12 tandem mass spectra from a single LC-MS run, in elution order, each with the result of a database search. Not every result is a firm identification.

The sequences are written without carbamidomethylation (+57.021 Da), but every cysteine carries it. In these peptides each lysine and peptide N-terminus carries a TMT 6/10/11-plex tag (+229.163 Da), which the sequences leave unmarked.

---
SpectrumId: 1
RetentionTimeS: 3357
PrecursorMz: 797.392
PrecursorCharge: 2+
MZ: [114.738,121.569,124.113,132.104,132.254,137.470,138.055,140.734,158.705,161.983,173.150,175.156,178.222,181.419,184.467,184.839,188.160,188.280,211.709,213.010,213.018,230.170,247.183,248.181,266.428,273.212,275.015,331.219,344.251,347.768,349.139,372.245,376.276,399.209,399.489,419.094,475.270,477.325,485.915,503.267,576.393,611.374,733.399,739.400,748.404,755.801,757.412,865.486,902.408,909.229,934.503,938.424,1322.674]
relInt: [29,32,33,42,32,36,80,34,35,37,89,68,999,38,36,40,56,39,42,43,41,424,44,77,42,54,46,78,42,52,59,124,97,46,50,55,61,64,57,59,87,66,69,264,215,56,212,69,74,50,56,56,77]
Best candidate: TSGSS(+79.97)SSDVTK (0.70); else TSGS(+79.97)SSSDVTK (0.15)
Species: Mus musculus
Fragment assignments, assuming the first:
mz,ion
230.170,whole tag
331.219,b1
376.276,y1
475.270,b3
477.325,y2
576.393,y3
748.404,precursor-H3PO4^2
865.486,y6
934.503,y7-H3PO4

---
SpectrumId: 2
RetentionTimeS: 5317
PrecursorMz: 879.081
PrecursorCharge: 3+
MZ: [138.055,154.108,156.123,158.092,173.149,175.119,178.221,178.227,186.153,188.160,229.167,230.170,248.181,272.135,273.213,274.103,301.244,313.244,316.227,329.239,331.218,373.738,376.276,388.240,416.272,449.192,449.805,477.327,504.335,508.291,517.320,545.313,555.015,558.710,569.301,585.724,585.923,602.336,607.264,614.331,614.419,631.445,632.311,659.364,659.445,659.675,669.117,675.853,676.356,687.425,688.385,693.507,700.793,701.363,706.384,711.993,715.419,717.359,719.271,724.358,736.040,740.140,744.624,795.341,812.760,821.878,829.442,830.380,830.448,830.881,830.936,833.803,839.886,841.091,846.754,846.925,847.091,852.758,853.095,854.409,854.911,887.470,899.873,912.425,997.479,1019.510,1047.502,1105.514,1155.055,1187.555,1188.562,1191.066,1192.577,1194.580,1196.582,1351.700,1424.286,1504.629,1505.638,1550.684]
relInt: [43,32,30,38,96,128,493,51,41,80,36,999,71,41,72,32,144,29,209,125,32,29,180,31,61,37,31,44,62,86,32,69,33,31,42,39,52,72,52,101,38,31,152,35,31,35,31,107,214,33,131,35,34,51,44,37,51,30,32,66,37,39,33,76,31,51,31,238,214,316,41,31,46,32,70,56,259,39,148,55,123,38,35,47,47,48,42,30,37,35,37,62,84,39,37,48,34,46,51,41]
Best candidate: VSEGLDGCAS(+79.97)PTKSTSACNR (0.98)
Calculated mass: 2634.2185 Da; Intensity explained: 32%; Species: Mus musculus
Fragment assignments:
mz,ion
158.092,y1-NH3
175.119,y1
230.170,whole tag
272.135,y2-NH3
301.244,a1
329.239,b1
416.272,b2
449.192,y3
517.320,a3
545.313,b3
602.336,b4
607.264,y5
675.853,y10^2
687.425,a5
715.419,b5
795.341,y7
830.448,b6
854.409,y14-H3PO4^2
887.470,b7
1019.510,a8
1047.502,b8
1187.555,b10-H3PO4
1188.562,b10-H3PO4 M+1

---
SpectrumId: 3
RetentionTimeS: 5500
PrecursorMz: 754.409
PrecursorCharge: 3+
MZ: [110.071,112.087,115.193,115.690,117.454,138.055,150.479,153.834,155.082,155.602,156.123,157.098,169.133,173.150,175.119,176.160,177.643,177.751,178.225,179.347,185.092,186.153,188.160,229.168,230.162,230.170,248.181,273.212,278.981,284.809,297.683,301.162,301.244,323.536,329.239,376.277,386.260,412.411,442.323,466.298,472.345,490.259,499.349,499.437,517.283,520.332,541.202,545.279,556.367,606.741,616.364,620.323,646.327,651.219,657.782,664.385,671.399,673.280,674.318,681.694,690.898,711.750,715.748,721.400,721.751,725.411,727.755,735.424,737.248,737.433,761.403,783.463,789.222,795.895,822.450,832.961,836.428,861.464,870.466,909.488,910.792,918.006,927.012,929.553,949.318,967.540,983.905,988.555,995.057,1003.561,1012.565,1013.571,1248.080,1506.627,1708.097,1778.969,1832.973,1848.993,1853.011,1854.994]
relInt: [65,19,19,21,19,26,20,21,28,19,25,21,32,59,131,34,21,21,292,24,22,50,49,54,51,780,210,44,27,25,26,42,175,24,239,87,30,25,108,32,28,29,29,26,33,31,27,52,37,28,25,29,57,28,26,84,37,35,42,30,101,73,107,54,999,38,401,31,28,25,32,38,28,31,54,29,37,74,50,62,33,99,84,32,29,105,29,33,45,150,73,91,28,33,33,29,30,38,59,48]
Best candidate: VLGGTGS(+79.97)GGKSSAGSGSK (0.85); else VLGGT(+79.97)GSGGKSSAGSGSK (0.15)
Calculated mass: 2260.2033 Da; Intensity explained: 44%; Species: Mus musculus
Fragment assignments, assuming the first:
mz,ion
230.170,whole tag
301.244,a1
329.239,b1
376.277,y1
442.323,b2
499.349,b3
520.332,y3
556.367,b4
664.385,y5
671.399,b11-H3PO4^2
690.898,y11^2
721.751,precursor-H3PO4^3
725.411,y12-H3PO4^2
735.424,y6
783.463,b7-H3PO4
822.450,y7
832.961,y15-H3PO4^2
861.464,y16-H3PO4^2
909.488,y8
918.006,y17-H3PO4^2

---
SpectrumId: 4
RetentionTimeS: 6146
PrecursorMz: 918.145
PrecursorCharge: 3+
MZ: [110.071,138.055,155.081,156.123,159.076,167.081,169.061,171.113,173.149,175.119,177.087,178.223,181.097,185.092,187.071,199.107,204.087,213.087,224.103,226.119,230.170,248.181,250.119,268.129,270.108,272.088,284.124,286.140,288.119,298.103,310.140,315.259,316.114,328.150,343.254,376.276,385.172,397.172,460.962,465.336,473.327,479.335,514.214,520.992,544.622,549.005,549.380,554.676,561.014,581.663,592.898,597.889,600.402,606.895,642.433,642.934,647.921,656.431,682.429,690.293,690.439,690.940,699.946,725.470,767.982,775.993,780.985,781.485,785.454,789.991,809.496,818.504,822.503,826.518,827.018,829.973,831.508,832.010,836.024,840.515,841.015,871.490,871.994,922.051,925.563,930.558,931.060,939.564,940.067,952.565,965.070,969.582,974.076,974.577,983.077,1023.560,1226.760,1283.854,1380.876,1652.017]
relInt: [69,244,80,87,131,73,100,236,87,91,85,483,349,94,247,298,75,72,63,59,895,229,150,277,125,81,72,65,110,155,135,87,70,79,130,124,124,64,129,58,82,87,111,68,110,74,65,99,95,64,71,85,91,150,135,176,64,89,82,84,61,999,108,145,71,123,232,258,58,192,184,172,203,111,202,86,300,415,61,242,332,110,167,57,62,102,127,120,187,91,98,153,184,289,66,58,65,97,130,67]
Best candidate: ITRKPASVS(+79.97)PTTPTSPTEGEAS (0.95)
Calculated mass: 2751.4098 Da; Intensity explained: 37%; Species: Mus musculus
Fragment assignments:
mz,ion
159.076,y2-H2O
177.087,y2
230.170,whole tag
268.129,internal-PTS-H2O
286.140,internal-PTS
288.119,y3-H2O
298.103,internal-EGE-H2O
310.140,internal-PTE-H2O
315.259,a1
316.114,internal-EGE
328.150,internal-PTE
343.254,b1
385.172,internal-PTEG
479.335,b4^2
514.214,internal-PTEGE
597.889,b7-H2O^2
600.402,b3
606.895,b7^2
647.921,b8-NH3^2
656.431,b8^2
690.293,y7
690.940,b9-H3PO4^2
789.991,b11-H3PO4^2
829.973,b11-H2O^2
840.515,b12-H3PO4^2
841.015,b12-H3PO4^2 M+1
939.564,b14-H3PO4^2
940.067,b14-H3PO4^2 M+1
983.077,b15-H3PO4^2
1023.560,b15-NH3^2
1380.876,b9-H3PO4

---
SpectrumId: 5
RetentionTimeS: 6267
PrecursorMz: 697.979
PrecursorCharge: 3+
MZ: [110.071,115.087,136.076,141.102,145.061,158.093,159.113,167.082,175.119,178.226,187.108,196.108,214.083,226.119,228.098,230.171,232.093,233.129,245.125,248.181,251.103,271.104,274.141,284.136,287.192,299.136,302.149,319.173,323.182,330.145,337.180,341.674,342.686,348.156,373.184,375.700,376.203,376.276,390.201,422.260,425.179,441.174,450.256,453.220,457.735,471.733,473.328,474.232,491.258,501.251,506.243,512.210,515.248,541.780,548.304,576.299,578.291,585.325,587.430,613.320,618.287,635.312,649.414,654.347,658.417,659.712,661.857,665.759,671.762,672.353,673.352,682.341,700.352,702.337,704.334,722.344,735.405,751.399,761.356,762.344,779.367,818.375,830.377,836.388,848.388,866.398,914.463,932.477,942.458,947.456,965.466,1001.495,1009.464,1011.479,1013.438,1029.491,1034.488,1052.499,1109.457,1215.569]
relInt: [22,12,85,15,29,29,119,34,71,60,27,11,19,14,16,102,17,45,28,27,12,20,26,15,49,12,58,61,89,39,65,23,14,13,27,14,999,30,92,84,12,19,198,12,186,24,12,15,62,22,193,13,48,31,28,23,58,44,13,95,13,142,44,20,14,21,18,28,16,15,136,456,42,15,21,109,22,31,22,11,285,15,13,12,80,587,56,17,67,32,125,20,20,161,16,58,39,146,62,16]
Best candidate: GYYS(+79.97)PYSVSGSGSTAGSR (0.99)
Calculated mass: 2090.9149 Da; Intensity explained: 55%; Species: Mus musculus
Fragment assignments:
mz,ion
136.076,immonium Y
145.061,internal-SG
158.093,y1-NH3
159.113,internal-SV-CO
175.119,y1
187.108,internal-SV
214.083,internal-SGS-H2O
230.171,whole tag
232.093,internal-SGS
245.125,y2-NH3
251.103,internal-YS
274.141,internal-SVS
287.192,b1
302.149,y3-NH3
319.173,y3
330.145,internal-PYS-H2O
348.156,internal-PYS
373.184,y4-NH3
422.260,a2
450.256,b2
474.232,y5-NH3
491.258,y5
578.291,y6
585.325,a3
613.320,b3
618.287,y7-NH3
635.312,y7
682.341,b4-H3PO4
704.334,y8-H2O
722.344,y8
761.356,y9-H2O
762.344,y9-NH3
779.367,y9
848.388,y10-H2O
866.398,y10
942.458,b6-H3PO4
947.456,y11-H2O
965.466,y11
1029.491,b7-H3PO4
1034.488,y12-H2O
1052.499,y12
1109.457,b7-H2O
1215.569,y13

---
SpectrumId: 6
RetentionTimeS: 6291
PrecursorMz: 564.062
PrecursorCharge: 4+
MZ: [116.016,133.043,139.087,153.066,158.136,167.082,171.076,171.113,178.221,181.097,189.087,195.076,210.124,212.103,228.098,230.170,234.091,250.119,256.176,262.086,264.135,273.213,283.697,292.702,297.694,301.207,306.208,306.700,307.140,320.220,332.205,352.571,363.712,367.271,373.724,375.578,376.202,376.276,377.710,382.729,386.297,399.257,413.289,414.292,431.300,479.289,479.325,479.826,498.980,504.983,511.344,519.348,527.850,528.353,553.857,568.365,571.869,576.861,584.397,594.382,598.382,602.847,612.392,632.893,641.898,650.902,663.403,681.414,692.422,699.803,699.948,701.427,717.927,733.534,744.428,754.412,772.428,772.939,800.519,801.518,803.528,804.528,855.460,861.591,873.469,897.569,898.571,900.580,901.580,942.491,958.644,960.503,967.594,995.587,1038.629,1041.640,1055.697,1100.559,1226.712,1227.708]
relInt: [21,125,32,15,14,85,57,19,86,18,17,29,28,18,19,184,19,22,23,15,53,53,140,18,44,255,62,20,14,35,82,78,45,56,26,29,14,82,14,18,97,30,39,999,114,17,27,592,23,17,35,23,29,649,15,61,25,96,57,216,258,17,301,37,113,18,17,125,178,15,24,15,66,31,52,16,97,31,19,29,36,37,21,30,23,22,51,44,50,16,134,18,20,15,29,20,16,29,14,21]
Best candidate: ALPTCTSAS(+79.97)PPQKK (0.90); else ALPTCTS(+79.97)ASPPQKK (0.10)
Calculated mass: 2252.2208 Da; Intensity explained: 70%
Fragment assignments, assuming the first:
mz,ion
133.043,immonium C(cam)
171.076,internal-TS-H2O
189.087,internal-TS
230.170,whole tag
234.091,internal-TC-CO
262.086,internal-TC
273.213,a1
301.207,b1
320.220,y4^3
352.571,y5^3
367.271,y2^2
376.276,y1
386.297,a2
414.292,b2
431.300,y3^2
479.826,y4^2
511.344,b3
528.353,y5^2
584.397,a4
594.382,b4-H2O
598.382,y7-H3PO4^2
602.847,y6-H2O^2
612.392,b4
641.898,y8-H3PO4^2
692.422,y9-H3PO4^2
733.534,y2
744.428,a5
754.412,b5-H2O
772.428,b5
855.460,b6-H2O
861.591,y3
873.469,b6
942.491,b7-H2O
958.644,y4
960.503,b7
1055.697,y5
1100.559,b9-H3PO4

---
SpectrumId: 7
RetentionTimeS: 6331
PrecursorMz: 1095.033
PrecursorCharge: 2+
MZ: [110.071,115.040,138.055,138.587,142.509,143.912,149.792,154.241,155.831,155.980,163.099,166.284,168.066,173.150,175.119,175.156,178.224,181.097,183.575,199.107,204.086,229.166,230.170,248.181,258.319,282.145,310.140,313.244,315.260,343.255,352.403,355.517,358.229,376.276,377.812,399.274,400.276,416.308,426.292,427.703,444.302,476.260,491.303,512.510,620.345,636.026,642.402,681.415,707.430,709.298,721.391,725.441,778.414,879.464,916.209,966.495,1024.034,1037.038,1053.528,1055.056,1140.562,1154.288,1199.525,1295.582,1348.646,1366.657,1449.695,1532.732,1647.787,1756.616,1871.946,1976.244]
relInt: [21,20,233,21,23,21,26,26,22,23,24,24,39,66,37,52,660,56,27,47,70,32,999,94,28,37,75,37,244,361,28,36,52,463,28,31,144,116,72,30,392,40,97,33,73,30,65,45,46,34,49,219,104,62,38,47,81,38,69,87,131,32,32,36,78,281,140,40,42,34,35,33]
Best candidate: LTPTT(+79.97)PESSSTGTEDK (0.99)
Calculated mass: 2188.0554 Da; Intensity explained: 60%; Species: Mus musculus
Fragment assignments:
mz,ion
181.097,internal-TP-H2O
199.107,internal-TP
230.170,whole tag
315.260,a1
343.255,b1
376.276,y1
416.308,a2
426.292,b2-H2O
444.302,b2
491.303,y2
620.345,y3
642.402,b4
721.391,y4
725.441,b5-H3PO4
778.414,y5
879.464,y6
966.495,y7
1053.528,y8
1140.562,y9
1348.646,y11-H2O
1366.657,y11
1449.695,y12-H3PO4
1647.787,y14-H3PO4

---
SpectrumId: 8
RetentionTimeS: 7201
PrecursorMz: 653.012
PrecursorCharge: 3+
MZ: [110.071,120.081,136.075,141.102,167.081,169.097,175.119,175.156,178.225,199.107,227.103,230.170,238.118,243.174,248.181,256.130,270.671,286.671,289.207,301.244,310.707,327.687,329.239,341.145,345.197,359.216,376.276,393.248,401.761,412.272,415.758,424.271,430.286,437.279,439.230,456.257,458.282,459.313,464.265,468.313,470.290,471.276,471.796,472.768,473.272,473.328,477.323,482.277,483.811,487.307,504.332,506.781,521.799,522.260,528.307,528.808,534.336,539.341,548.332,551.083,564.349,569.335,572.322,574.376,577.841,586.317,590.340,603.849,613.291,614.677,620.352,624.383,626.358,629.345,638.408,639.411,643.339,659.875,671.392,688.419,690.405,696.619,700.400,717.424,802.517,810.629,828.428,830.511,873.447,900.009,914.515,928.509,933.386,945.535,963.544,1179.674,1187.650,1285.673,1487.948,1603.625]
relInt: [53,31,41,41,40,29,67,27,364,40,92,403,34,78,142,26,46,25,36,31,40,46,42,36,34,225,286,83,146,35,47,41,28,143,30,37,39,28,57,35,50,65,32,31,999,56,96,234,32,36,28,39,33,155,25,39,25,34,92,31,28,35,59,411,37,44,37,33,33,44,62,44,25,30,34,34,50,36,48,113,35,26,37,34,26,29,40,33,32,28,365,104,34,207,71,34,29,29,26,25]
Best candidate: VRYS(+79.97)LDPENPTK (0.99)
Calculated mass: 1956.0123 Da; Intensity explained: 53%; Species: Mus musculus
Fragment assignments:
mz,ion
136.075,immonium Y
199.107,internal-PT
227.103,internal-PE
230.170,whole tag
243.174,b2^2
301.244,a1
329.239,b1
341.145,internal-PEN
359.216,b4-H3PO4^2
376.276,y1
415.758,b5-H3PO4^2
459.313,y2-H2O
468.313,b2-NH3
473.272,b6-H3PO4^2
477.323,y2
521.799,b7-H3PO4^2
522.260,b6^2
574.376,y3
586.317,b8-H3PO4^2
620.352,precursor-H3PO4^3
643.339,b9-H3PO4^2
671.392,y4-NH3
688.419,y4
717.424,b4-H3PO4
830.511,b5-H3PO4
914.515,y6
945.535,b6-H3PO4
1285.673,b9-H3PO4

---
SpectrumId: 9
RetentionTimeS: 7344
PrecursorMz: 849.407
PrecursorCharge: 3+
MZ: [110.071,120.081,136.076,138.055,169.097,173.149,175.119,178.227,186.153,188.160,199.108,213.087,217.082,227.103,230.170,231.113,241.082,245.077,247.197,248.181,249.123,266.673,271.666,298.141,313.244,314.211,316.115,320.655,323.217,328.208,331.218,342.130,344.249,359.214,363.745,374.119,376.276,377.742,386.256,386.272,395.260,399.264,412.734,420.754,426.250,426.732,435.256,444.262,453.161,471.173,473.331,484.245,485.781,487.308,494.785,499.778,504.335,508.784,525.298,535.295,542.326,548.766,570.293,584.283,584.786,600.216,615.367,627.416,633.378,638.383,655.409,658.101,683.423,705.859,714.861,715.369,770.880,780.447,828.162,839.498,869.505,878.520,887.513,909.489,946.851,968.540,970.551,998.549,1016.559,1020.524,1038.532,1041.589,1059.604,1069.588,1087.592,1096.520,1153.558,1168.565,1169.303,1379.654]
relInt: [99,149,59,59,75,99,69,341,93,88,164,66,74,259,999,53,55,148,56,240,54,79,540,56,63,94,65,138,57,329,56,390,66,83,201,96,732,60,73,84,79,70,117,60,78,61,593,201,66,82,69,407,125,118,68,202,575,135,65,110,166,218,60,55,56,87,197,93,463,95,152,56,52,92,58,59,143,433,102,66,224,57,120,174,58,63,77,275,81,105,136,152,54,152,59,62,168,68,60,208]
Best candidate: RSS(+79.97)LVDEAPEDEEFEQK (0.70); else RS(+79.97)SLVDEAPEDEEFEQK (0.25)
Species: Mus musculus
Fragment assignments, assuming the first:
mz,ion
120.081,immonium F
169.097,internal-AP
199.108,internal-PE-CO
217.082,internal-DE-CO
227.103,internal-PE
230.170,whole tag
245.077,internal-DE
271.666,b3-H3PO4^2
298.141,internal-EAP
316.115,internal-DEA
320.655,b3^2
328.208,b4-H3PO4^2
342.130,internal-PED
374.119,internal-EDE
376.276,y1
377.742,b5-H3PO4^2
386.272,b1
426.732,b5^2
435.256,b6-H3PO4^2
471.173,internal-PEDE
484.245,b6^2
487.308,y2-NH3
499.778,b7-H3PO4^2
504.335,y2
535.295,b8-H3PO4^2
542.326,b3-H3PO4
548.766,b7^2
584.283,b8^2
584.786,b8^2 M+1
600.216,internal-PEDEE
615.367,y3-H2O
633.378,y3
655.409,b4-H3PO4
705.859,b11-H3PO4^2
780.447,y4
869.505,b6-H3PO4
909.489,y5
998.549,b7-H3PO4
1020.524,y6-H2O
1038.532,y6
1069.588,b8-H3PO4
1096.520,b7
1153.558,y7
1379.654,y9

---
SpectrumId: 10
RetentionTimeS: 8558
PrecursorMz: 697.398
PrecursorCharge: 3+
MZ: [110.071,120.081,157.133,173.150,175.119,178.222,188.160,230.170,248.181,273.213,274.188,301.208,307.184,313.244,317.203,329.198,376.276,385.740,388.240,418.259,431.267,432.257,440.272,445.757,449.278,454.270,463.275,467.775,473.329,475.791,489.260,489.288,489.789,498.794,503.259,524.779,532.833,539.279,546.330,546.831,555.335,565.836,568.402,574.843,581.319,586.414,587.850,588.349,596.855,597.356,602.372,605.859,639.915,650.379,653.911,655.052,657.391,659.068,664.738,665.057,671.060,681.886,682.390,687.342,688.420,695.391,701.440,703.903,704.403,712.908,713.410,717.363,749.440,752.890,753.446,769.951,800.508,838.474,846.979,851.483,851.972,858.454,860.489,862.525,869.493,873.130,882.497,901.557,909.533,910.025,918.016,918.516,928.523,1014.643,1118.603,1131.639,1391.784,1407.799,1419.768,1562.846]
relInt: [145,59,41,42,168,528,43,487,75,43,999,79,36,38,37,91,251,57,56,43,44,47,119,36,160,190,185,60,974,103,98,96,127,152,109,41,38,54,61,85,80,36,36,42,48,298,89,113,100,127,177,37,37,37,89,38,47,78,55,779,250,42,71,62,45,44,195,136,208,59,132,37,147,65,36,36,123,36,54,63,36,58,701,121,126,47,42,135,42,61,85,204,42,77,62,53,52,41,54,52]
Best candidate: TRTS(+79.97)LHALTVDLPK (0.50); else TRT(+79.97)SLHALTVDLPK (0.25); else T(+79.97)RTSLHALTVDLPK (0.20)
Species: Mus musculus
Fragment assignments, assuming the first:
mz,ion
110.071,immonium H
230.170,whole tag
329.198,b4-H3PO4^2
376.276,y1
385.740,b5-H3PO4^2
454.270,b6-H3PO4^2
473.329,y2
489.789,b7-H3PO4^2
503.259,b6^2
546.330,b8-H3PO4^2
568.402,y3-H2O
586.414,y3
596.855,b9-H3PO4^2
597.356,b9-H3PO4^2 M+1
657.391,b4-H3PO4
664.738,precursor-H3PO4^3
701.440,y4
703.903,b11-H3PO4^2
704.403,b11-H3PO4^2 M+1
752.890,b11^2
753.446,y12-H3PO4^2
800.508,y5
901.557,y6
1014.643,y7

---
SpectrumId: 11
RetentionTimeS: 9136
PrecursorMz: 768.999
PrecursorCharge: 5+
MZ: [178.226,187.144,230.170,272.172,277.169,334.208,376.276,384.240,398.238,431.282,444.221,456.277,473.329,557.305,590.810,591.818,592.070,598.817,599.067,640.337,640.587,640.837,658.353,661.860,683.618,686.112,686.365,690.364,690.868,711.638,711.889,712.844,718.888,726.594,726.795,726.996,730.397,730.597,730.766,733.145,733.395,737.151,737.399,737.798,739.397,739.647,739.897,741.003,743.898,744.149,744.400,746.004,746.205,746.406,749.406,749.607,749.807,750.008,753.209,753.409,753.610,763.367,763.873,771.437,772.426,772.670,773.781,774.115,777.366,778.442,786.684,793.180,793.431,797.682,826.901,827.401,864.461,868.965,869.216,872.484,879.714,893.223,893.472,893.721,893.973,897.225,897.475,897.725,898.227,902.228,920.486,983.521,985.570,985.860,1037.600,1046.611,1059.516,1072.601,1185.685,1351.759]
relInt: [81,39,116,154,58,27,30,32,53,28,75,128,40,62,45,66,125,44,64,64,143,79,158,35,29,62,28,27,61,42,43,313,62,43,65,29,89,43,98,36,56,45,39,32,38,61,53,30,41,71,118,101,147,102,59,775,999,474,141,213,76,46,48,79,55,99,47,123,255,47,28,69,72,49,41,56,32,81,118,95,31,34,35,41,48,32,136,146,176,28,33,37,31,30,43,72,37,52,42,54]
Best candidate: SRPPQPCQEDEVPERKPS(+79.97)LSLTLTLGDRP (0.98)
Calculated mass: 3839.9647 Da; Intensity explained: 24%; Species: Mus musculus
Fragment assignments:
mz,ion
230.170,whole tag
272.172,y2
277.169,b3-NH3^2
334.208,b4^2
398.238,b5^2
444.221,y4
456.277,b2-NH3
557.305,y5
590.810,b8^2
640.337,y6-H2O
658.353,y6
712.844,b10^2
730.397,y17^3
749.406,precursor-H3PO4^5
771.437,y7
777.366,b11^2
778.442,b5-NH3
826.901,b12^2
827.401,b12^2 M+1
872.484,y8
985.570,y9
1072.601,y10
1185.685,y11
1351.759,y13-H3PO4

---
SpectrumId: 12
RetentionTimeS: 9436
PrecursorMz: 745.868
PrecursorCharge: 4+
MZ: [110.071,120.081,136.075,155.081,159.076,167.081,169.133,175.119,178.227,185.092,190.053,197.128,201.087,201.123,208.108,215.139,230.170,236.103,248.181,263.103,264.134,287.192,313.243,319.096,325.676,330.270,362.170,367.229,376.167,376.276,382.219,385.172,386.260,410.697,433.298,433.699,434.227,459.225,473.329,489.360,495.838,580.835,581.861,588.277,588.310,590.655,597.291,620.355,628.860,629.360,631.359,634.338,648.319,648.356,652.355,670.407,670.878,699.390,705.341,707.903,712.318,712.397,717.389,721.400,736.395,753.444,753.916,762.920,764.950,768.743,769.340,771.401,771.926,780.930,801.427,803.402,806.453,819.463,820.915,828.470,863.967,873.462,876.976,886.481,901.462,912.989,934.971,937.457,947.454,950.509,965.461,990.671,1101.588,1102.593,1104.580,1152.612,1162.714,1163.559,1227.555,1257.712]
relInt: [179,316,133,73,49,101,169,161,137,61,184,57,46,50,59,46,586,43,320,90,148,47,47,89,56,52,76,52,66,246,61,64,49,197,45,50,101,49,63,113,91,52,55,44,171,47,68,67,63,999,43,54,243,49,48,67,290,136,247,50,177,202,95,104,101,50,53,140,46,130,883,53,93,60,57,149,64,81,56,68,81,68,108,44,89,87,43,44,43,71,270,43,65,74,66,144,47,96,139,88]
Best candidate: GM(+15.99)YDGPVFDLTTT(+79.97)PKGGTPAGSTR (0.95)
Calculated mass: 2979.4455 Da; Intensity explained: 51%; Species: Mus musculus
Fragment assignments:
mz,ion
120.081,immonium F
136.075,immonium Y
175.119,y1
230.170,whole tag
287.192,b1
362.170,internal-VFD
434.227,b2
459.225,internal-PVFD
580.835,y10^2
588.310,y6
597.291,b3
620.355,y11-H2O^2
629.360,y11^2
648.319,b4-CH4SO
670.407,internal-PKGGT
670.878,y12-H3PO4^2
705.341,b5-CH4SO
712.318,b4
721.400,y13-H3PO4^2
769.340,b5
771.926,y14-H3PO4^2
803.402,y9
820.915,y14^2
828.470,y15-H3PO4^2
901.462,b7-CH4SO
934.971,y16^2
947.454,b7-H2O
965.461,b7
1163.559,b9-CH4SO
1227.555,b9
1257.712,y11

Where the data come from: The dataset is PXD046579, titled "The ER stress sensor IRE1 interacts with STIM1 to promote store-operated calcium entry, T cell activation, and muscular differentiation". Sampled organism(s): Mus musculus. Sample details: strain: mouse embryonic fibroblasts; material: cells; medium: 25 mM glucose medium; extract: Fe-NTA phosphopeptide enrichment; mixed genotypes: IRE1 knockout and IRE1 knockout with IRE1-HA re-expression. The protein sample was treated with trypsin for digestion. The spectra come from Orbitrap Fusion Lumos, and fragmentation was by HCD.